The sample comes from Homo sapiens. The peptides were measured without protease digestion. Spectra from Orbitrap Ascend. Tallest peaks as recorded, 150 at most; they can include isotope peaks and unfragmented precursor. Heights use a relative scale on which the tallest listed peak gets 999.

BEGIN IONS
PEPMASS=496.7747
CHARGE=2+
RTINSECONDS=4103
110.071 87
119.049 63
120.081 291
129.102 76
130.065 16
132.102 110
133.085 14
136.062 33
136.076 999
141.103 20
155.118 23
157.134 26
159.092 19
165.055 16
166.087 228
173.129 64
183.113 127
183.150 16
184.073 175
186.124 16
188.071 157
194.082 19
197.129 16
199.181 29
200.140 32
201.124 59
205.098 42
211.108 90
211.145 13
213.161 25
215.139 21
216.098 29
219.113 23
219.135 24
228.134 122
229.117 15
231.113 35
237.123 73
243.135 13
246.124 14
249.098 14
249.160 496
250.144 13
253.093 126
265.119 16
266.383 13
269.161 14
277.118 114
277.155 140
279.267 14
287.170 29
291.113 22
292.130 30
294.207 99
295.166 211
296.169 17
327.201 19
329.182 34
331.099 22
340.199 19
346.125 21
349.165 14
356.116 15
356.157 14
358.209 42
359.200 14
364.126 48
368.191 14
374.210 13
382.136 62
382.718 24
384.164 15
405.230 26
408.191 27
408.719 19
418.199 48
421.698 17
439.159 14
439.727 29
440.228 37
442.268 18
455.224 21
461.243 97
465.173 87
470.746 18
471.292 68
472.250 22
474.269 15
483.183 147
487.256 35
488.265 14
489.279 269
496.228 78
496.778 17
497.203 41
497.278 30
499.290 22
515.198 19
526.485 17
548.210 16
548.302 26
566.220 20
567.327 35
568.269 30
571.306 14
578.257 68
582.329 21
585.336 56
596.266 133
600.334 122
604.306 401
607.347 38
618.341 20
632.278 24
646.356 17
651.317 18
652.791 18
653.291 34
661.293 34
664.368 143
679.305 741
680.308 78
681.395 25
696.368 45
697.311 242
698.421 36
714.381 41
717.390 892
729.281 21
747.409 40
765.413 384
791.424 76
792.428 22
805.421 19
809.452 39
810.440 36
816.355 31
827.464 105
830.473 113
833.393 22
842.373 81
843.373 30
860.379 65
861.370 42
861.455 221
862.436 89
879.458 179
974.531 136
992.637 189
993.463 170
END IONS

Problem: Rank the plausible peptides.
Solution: LNTGKALEF [99%]

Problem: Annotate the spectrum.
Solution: imm. F 120.081 | y1 166.087 | a2 200.140 | b2-NH3 211.108 | b2 228.134 | internal-TGK-H2O 269.161 | y2-H2O 277.118 | internal-TGK 287.170 | b3 329.182 | internal-TGKA 358.209 | b4-H2O 368.191 | y7-H2O^2 374.210 | b8-H2O^2 405.230 | y8^2 440.228 | internal-KALE 442.268 | y4-H2O 461.243 | precursor^2 496.778 | b6-H2O 567.327 | b6 585.336 | y5 607.347 | y6-H2O 646.356 | y6 664.368 | b7-NH3 681.395 | b7 698.421 | y7-H2O 747.409 | y7 765.413 | b8-H2O 809.452 | b8-NH3 810.440 | b8 827.464 | y8-H2O 861.455 | y8-NH3 862.436 | y8 879.458

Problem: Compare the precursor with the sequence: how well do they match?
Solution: Since the calculated m/z is 496.7742, the error works out to +1.0 ppm.

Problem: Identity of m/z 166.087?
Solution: The peak at m/z 166.087 is the ion y1, which here means the last residue (F), charge 1+.

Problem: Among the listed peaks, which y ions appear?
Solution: y1, y5, y6, y7 and y8.

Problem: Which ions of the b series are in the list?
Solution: b2, b3, b6, b7 and b8.